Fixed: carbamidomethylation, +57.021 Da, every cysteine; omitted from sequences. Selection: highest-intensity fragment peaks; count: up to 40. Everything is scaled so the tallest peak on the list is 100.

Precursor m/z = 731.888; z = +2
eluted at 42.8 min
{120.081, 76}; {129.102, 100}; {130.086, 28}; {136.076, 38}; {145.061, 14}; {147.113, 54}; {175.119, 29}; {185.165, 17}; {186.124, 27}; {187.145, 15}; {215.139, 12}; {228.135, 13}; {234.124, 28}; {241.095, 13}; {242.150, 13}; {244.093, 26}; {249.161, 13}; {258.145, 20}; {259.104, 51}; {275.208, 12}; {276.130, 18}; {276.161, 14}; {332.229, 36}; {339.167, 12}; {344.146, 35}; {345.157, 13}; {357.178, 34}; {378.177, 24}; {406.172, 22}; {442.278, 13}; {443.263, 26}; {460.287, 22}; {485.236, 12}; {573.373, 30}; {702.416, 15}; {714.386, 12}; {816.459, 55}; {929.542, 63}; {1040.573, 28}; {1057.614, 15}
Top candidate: GSNFQLNELQGKK (confidence 99%)
PTMs: none; Chemical formula: C63H103N19O21; Share of listed intensity explained: 75%; Order not fixed by the main ion series: G1-S2
Assigned peaks: 120.081 is imm. F, 129.102 is y1-H2O, 130.086 is y1-NH3, 145.061 is b2, 147.113 is y1, 186.124 is internal-GK, 228.135 is internal-LN, 241.095 is b3-H2O, 242.150 is internal-QL, 244.093 is internal-NE, 259.104 is b3, 275.208 is y2, 332.229 is y3, 339.167 is internal-LNE-H2O, 357.178 is internal-LNE, 378.177 is a4, 406.172 is b4, 442.278 is y4-H2O, 443.263 is y4-NH3, 460.287 is y4, 485.236 is internal-QLNE, 573.373 is y5, 702.416 is y6, 816.459 is y7, 929.542 is y8, 1040.573 is y9-NH3

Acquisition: The peptides result from digestion with trypsin. Peptides were fragmented with HCD and the spectra were recorded on Q Exactive.